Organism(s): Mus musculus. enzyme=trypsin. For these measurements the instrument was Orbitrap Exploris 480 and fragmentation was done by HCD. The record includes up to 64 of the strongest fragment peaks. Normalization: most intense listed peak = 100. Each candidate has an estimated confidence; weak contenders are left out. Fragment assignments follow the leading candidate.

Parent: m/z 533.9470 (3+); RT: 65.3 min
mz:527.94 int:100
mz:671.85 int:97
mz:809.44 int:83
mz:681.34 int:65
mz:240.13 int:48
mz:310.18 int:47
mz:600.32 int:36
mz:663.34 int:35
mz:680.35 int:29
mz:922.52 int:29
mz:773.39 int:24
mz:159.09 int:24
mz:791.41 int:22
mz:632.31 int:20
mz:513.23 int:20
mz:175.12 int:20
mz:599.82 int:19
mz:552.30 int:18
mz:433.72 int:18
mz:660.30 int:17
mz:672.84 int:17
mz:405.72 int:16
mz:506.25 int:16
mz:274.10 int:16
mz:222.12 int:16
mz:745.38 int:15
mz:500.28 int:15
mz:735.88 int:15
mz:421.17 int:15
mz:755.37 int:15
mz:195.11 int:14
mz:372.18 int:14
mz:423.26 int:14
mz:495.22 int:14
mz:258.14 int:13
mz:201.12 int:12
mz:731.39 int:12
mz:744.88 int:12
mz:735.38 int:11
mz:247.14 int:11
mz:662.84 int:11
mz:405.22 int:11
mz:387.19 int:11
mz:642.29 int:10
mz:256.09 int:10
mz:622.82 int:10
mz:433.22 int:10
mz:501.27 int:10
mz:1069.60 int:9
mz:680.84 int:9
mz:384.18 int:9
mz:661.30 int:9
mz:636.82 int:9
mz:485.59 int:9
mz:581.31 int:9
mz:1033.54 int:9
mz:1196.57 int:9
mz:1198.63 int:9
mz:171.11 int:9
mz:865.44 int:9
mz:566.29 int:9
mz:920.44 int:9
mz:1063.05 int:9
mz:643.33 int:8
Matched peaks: {"y2": 310.18, "y3": 423.26, "y4": 552.30, "y5": 681.34, "y6": 809.44, "y6²⁺": 405.22, "y7": 922.52, "y8": 1069.60, "y9": 1198.63, "y9²⁺": 599.82, "y10²⁺": 643.33, "y11²⁺": 671.85, "b2": 258.14, "b7": 791.41, "y5-H2O": 663.34, "y11-H2O²⁺": 662.84, "b2-H2O": 240.13, "b4-H2O": 384.18, "b5-H2O": 513.23, "b6-H2O": 660.30, "b6-NH3": 661.30, "b7-H2O": 773.39, "b7-H2O²⁺": 387.19, "b11-H2O²⁺": 636.82, "prec-H2O³⁺": 527.94, "internal-GSE-H2O": 256.09, "internal-GSE": 274.10, "internal-EEL": 372.18, "internal-GSEF": 421.17}
Likeliest peptide: EKGSEFLKEELYK (very strong, 99%)
Mods: none | Elemental formula: C73H114N16O24 | Theoretical neutral mass: 1598.8192 Da | Error: -0.0 ppm | Cleavages seen: 10 of 12 | From protein: Guanine nucleotide exchange factor for Rab-3A (Rab3il1, Q8VDV3) | Location: 74-86 | Species: Mus musculus | Measured neutral mass: 1598.819 Da | Stretches of unproven order: E1-K2, Y12-K13